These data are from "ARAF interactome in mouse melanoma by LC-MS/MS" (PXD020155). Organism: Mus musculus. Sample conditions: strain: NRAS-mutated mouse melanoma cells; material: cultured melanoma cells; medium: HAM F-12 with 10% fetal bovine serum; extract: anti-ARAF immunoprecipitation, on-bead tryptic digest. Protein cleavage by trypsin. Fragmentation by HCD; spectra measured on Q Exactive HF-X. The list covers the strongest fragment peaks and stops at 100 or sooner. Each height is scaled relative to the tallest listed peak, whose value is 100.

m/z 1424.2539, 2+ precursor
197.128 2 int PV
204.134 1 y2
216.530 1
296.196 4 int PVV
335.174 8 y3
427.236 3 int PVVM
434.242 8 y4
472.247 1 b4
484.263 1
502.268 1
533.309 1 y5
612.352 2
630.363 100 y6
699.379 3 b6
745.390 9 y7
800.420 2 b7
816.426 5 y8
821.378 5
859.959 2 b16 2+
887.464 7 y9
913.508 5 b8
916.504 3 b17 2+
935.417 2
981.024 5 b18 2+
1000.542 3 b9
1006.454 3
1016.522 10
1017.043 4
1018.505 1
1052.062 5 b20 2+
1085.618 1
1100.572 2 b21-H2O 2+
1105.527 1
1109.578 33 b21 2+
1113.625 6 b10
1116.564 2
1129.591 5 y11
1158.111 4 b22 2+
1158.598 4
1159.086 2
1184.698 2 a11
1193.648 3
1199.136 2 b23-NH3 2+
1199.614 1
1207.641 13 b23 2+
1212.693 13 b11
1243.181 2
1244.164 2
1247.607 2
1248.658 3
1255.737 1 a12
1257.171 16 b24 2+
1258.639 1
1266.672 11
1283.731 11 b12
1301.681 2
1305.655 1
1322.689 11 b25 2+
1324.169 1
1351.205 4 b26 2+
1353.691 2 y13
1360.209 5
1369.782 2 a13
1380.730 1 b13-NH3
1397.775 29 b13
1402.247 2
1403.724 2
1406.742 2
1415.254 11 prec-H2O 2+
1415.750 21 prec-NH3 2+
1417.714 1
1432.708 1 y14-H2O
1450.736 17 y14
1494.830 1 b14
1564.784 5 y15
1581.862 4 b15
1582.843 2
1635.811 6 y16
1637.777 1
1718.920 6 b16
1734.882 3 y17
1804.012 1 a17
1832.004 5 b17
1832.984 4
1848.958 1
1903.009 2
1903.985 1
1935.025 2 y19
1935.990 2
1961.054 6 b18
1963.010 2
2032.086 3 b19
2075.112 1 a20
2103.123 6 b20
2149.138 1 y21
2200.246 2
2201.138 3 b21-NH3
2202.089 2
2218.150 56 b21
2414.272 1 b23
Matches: {"VTDRNITLSLVANPSHLEAADPVVMGK": 0.99}
Mods: none
Formula: C123H207N35O40S
Precursor mass error: -1.0 ppm
Share of listed intensity explained: 83%
Cleavages seen: 22 of 26
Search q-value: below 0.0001
Organism: Mus musculus
Measured neutral mass: 2846.493 Da